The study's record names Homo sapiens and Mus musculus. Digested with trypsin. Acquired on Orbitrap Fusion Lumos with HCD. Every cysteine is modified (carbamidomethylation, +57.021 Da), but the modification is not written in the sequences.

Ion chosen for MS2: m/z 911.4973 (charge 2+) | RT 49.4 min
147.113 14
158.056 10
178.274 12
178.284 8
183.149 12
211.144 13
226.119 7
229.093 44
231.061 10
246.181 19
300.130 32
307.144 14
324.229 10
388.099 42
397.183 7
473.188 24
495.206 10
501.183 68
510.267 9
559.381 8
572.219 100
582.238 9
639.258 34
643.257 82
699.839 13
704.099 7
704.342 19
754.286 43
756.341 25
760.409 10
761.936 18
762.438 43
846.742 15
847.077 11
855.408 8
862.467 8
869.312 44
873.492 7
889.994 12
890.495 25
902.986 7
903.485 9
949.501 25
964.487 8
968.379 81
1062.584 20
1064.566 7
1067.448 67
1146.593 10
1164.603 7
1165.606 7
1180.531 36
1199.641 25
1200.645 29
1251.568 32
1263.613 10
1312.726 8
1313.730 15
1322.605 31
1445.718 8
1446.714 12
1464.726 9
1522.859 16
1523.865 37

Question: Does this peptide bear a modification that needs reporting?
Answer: Yes. Modification(s): carbamylation on the N-terminus.

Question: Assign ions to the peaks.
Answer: 147.11 = y1 | 158.06 = b1 | 229.09 = b2 | 246.18 = y2 | 300.13 = b3 | 324.23 = internal-PIL | 397.18 = b4 | 510.27 = b5 | 559.38 = y5 | 760.41 = b7 | 761.94 = y14++ | 862.47 = y8 | 873.49 = b8 | 902.99 = precursor-NH3++ | 903.49 = precursor-NH3++ iso1 | 949.50 = y9 | 1062.58 = y10 | 1199.64 = y11 | 1200.65 = y11 iso1 | 1263.61 = b12 | 1312.73 = y12 | 1445.72 = b14-H2O | 1446.71 = b14-NH3 | 1522.86 = y14

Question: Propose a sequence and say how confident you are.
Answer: [Carbamyl]-NAAPILHLSGMDVTIVK (prob. 90%)

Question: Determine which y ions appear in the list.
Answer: y1, y2, y5, y8, y9, y10, y11, y12 and y14.

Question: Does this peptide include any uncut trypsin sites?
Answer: It has none.

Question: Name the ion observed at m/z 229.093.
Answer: m/z 229.093 is assigned as b2, that is, the first 2 residues (NA), charge 1+.